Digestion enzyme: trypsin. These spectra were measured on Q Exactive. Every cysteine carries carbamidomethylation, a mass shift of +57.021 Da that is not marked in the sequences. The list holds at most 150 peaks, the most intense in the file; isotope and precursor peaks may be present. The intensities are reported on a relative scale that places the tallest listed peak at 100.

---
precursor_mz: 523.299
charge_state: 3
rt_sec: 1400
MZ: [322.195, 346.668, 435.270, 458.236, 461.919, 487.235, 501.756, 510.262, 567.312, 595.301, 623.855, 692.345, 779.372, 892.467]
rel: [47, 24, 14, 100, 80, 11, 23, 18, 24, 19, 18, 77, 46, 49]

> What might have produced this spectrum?
LAHLLQLSPHPEGR (99%)

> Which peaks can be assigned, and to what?
ion	m/z
y4	458.236
y5 +H	595.301
y6 +P	692.345
y7 +S	779.372
y8 +L	892.467
y10(2+) +LQ	567.312
y11(2+) +L	623.855
y12(3+) +H	461.919
b4	435.270
y9-18(2+)	501.756